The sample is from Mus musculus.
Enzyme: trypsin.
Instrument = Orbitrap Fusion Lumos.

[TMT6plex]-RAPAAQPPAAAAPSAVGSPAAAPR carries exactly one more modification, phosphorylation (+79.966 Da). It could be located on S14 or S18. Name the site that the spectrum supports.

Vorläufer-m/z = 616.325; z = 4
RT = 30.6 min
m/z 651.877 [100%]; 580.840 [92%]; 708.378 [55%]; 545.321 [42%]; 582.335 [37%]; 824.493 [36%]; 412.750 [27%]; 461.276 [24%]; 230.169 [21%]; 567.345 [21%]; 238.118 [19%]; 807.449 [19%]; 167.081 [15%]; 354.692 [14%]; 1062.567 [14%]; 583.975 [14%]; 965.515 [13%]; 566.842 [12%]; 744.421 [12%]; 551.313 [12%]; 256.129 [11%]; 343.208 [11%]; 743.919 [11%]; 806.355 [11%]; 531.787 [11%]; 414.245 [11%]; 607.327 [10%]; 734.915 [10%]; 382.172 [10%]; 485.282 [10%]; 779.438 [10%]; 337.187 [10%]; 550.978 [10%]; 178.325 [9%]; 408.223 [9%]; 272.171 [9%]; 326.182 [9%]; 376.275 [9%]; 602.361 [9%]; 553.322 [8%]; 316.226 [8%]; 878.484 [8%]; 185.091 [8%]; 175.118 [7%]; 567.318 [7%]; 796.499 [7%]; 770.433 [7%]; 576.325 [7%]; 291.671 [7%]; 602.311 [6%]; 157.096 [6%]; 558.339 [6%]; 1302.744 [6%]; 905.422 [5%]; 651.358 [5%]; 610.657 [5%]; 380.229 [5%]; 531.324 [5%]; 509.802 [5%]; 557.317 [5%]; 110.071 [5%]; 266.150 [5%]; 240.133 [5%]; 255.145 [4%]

The ions b14++ at 743.919, b15++ at 779.438 and y8 at 806.355 fit S18 and not S14. The modification resides on S18; written in full, [TMT6plex]-RAPAAQPPAAAAPSAVGS[Phospho]PAAAPR.

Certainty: 99%
Assigned peaks: {"651.88": "b12++", "580.84": "b10++", "708.38": "y8-H3PO4", "545.32": "b9++", "582.34": "y6", "824.49": "b6", "412.75": "b6++", "461.28": "b7++", "230.17": "intact tag", "238.12": "internal-APS-H2O", "807.45": "y9-H3PO4", "167.08": "internal-PS-H2O", "354.69": "y8-H3PO4++", "1062.57": "y12-H3PO4", "965.52": "y11-H3PO4", "744.42": "b14++ M+1", "256.13": "internal-APS", "343.21": "y3", "743.92": "b14++", "806.36": "y8", "531.79": "y12-H3PO4++", "414.25": "y4", "734.92": "b14-H2O++", "485.28": "y5", "779.44": "b15++", "337.19": "internal-PPAA", "408.22": "internal-PPAAA", "272.17": "y2", "326.18": "y3-NH3", "878.48": "y10-H3PO4", "185.09": "internal-PS", "175.12": "y1", "796.50": "a6", "770.43": "b15-H2O++", "291.67": "y6++", "157.10": "internal-VG", "1302.74": "b12", "905.42": "y9", "651.36": "y7-H3PO4", "509.80": "b8++", "266.15": "internal-PPA", "240.13": "internal-APA", "255.15": "y2-NH3"}